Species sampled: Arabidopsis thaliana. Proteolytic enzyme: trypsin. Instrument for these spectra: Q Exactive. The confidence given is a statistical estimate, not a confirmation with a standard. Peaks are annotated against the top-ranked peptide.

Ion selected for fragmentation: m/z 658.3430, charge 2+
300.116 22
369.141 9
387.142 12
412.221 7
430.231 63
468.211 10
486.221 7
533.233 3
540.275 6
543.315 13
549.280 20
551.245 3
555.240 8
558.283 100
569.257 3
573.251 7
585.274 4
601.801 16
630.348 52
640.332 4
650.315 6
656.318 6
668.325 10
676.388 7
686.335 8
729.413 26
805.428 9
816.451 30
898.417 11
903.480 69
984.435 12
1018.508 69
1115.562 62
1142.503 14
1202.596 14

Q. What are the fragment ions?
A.
430.231 → y(4)
543.315 → y(5) +L
630.348 → y(6) +S
729.413 → y(7) +V
816.451 → y(8) +S
903.480 → y(9) +S
1018.508 → y(10) +D
1115.562 → y(11) +P
558.283 → y(11)^2
1202.596 → y(12) +S
601.801 → y(12)^2
686.335 → b(7)
412.221 → y(4)-H2O
549.280 → y(11)-H2O^2
569.257 → b(6)-H2O
668.325 → b(7)-H2O
486.221 → int. PDSSV
573.251 → int. PDSSVS

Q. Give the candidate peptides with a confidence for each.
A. ISPDSSVSLPDAK (0.99)

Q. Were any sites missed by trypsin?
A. No missed cleavages.

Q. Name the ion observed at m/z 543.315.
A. mz=543.315; ion=y(5); description=the last 5 residues (LPDAK), charge 1+

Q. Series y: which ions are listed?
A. y4, y5, y6, y7, y8, y9, y10, y11 and y12.

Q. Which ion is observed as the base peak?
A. m/z 558.283: y(11)^2, the last 11 residues (PDSSVSLPDAK), charge 2+.